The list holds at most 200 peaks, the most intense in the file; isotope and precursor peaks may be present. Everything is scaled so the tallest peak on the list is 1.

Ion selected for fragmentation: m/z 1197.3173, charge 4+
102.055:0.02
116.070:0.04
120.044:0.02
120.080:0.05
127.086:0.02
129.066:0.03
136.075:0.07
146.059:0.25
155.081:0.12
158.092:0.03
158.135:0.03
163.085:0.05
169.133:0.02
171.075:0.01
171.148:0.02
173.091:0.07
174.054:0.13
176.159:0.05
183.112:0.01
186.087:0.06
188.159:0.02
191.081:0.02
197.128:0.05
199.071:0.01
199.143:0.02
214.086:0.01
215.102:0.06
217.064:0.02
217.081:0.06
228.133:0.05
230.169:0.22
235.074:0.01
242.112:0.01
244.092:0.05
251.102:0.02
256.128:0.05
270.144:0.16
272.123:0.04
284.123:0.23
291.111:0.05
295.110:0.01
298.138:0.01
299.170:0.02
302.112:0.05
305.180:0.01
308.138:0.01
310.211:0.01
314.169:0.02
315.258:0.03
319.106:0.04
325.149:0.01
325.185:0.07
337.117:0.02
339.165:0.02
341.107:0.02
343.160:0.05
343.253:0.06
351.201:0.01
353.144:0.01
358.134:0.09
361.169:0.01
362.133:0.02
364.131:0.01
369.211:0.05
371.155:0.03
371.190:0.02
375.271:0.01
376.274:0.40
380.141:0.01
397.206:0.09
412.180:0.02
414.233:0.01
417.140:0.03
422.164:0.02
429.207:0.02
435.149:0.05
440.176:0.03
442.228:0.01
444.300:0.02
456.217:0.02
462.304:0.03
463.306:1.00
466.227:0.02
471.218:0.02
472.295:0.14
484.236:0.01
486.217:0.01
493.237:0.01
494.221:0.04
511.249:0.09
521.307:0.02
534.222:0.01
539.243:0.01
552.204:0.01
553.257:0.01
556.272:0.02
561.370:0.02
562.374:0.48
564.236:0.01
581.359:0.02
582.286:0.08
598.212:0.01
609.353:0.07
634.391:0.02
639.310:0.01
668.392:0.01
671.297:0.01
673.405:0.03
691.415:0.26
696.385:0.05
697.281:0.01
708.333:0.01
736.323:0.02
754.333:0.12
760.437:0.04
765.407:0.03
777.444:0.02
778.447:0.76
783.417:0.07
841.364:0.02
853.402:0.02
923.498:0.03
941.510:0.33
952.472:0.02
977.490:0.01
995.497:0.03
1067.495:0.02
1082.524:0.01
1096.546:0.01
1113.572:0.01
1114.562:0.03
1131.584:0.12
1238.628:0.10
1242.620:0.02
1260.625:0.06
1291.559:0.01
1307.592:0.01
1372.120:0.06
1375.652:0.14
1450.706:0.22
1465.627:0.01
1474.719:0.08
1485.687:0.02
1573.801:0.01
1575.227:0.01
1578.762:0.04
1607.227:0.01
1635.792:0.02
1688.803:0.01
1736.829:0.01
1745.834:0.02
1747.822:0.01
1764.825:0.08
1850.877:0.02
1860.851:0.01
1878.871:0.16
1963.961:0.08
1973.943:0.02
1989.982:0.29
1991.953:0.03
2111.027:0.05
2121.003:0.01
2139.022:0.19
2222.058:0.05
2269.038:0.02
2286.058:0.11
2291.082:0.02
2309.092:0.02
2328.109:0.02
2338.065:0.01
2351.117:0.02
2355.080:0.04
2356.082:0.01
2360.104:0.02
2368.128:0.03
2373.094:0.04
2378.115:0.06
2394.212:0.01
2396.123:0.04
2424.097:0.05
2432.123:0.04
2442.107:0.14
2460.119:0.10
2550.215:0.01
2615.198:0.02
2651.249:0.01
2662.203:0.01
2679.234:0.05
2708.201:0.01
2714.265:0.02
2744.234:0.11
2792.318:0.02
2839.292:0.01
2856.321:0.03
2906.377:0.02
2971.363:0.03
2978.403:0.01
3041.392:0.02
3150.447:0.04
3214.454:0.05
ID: [+229.1629]-LEHSSPDSRPDQGENLFM[+15.9949]SSPGEINAGDVVDEW[+3.9949]YSEVSK[+229.1629] (0.80); else [+229.1629]-LEHSSPDSRPDQGENLFMSSP[+15.9949]GEINAGDVVDEW[+3.9949]YSEVSK[+229.1629] (0.10)
Source protein: SCP domain-containing protein (NEMVEDRAFT_v1g214210, A7SLP0); Position in protein: 46-84; Species: Nematostella vectensis; Neutral mass: 4785.240 Da
Marked peaks (top candidate): 376.274 [y1], 463.306 [y2], 562.374 [y3], 691.415 [y4], 778.447 [y5], 941.510 [y6], 1131.584 [y7], 1260.625 [y8], 1375.652 [y9], 1474.719 [y10], 1573.801 [y11], 1688.803 [y12], 1745.834 [y13], 343.253 [b1], 472.295 [b2], 609.353 [b3], 305.180 [b3 2+], 696.385 [b4], 783.417 [b5], 995.497 [b7], 1082.524 [b8], 1238.628 [b9], 1450.706 [b11], 484.236 [b11 3+], 1578.762 [b12], 1635.792 [b13], 1764.825 [b14], 1878.871 [b15], 1991.953 [b16], 2139.022 [b17], 2286.058 [b18], 2373.094 [b19], 2460.119 [b20], 1307.592 [b22 2+], 1372.120 [b23 2+], 2856.321 [b24], 1485.687 [b25 2+], 3041.392 [b26], 1607.227 [b28 2+], 673.405 [y4-H2O], 760.437 [y5-H2O], 923.498 [y6-H2O], 1113.572 [y7-H2O], 1114.562 [y7-NH3], 1242.620 [y8-H2O], 2309.092 [y19-H2O], 2396.123 [y20-H2O], 765.407 [b5-H2O], 977.490 [b7-H2O], 1860.851 [b15-H2O], 1973.943 [b16-H2O], 2121.003 [b17-H2O], 2222.058 [b18-CH4SO], 2269.038 [b18-NH3], 2355.080 [b19-H2O], 2442.107 [b20-H2O], 2679.234 [b23-CH4SO], 2792.318 [b24-CH4SO], 2839.292 [b24-NH3], 2906.377 [b25-CH4SO], 315.258 [a1], 444.300 [a2], 581.359 [a3], 668.392 [a4], 1736.829 [a14], 1850.877 [a15], 1963.961 [a16], 2111.027 [a17], 2432.123 [a20], 127.086 [PG-CO internal], 129.066 [AG internal], 155.081 [PG internal], 158.092 [QG-CO internal], 171.148 [VV-CO internal], 186.087 [QG internal], 199.071 [SE-H2O internal], 199.143 [VV internal], 215.102 [DV internal], 217.064 [M[+15.9949]S-H2O internal], 217.081 [SE internal], 228.133 [NL internal], 235.074 [M[+15.9949]S internal], 242.112 [SPG internal], 244.092 [DQ internal], 251.102 [YS internal], 272.123 [SSP internal], 284.123 [PGE internal], 295.110 [FM[+15.9949] internal], 299.170 [INA internal], 314.169 [DVV internal], 343.160 [AGDV internal], 358.134 [NAGD internal], 362.133 [YSE-H2O internal], 371.155 [SPGE internal], 371.190 [GDVV internal], 380.141 [YSE internal], 397.206 [PGEI internal], 417.140 [DEW[+3.9949]-H2O internal], 435.149 [DEW[+3.9949] internal], 456.217 [PDSR internal], 511.249 [PGEIN internal], 582.286 [PGEINA internal], 598.212 [DEW[+3.9949]Y internal], 102.055 [imm E], 120.080 [imm F], 136.075 [imm Y], 230.169 [cleaved tag], 2356.082 [b19-H2O isotope]

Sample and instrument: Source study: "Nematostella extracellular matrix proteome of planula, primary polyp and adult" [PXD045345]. organism=Nematostella vectensis. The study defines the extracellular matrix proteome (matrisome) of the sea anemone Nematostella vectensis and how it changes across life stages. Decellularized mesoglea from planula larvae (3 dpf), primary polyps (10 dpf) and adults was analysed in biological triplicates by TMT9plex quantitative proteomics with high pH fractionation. Recorded for this sample: material: decellularized mesoglea (extracellular matrix). The protease here was trypsin. Acquisition was done on Q Exactive.